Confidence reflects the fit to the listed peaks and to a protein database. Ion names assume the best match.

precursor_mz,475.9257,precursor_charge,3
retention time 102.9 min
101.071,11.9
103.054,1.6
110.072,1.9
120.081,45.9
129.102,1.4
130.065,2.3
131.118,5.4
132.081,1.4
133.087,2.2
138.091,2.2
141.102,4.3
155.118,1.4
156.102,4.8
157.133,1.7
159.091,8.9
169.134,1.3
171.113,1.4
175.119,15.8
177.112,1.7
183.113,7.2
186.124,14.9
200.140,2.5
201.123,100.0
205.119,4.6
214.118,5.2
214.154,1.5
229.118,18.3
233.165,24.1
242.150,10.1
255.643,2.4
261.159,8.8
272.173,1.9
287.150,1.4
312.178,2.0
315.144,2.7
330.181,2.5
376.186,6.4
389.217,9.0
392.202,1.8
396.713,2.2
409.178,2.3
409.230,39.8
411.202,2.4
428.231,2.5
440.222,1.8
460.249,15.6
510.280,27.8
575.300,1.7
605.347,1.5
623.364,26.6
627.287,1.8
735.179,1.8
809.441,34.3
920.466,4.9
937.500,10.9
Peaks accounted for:
- y1, 175.119
- y2, 312.178
- y3, 409.230
- y3²⁺, 205.119
- y4, 510.280
- y4²⁺, 255.643
- y5, 623.364
- y6, 809.441
- y7, 937.500
- b2, 229.118
- b3, 376.186
- y3-NH3, 392.202
- y5-H2O, 605.347
- y6-NH3²⁺, 396.713
- y7-NH3, 920.466
- y7-H2O²⁺, 460.249
- a2, 201.123
- LQ-CO internal, 214.154
- LF-CO internal, 233.165
- LQ internal, 242.150
- LF internal, 261.159
- QW-CO internal, 287.150
- QW internal, 315.144
- FLQ internal, 389.217
- LQW internal, 428.231
- FLQW internal, 575.300
- immonium Q, 101.071
- immonium H, 110.072
- immonium F, 120.081
- immonium W, 159.091
Interpretation: DLFLQWLTPHR - 0.99
Mods: none
Elemental formula: C68H100N18O16
Monoisotopic mass: 1424.7565 Da
Explained intensity: 85%
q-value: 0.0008
Observed mass: 1424.755 Da
Order not shown by the fragments: D1-L2

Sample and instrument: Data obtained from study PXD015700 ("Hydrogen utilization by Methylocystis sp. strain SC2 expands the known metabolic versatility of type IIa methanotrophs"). Sample organism: Methylocystis hydrogenophila. Recorded for this sample: strain: SC2; material: cells. Cleavage enzyme: trypsin. The instrument in this experiment was Q Exactive.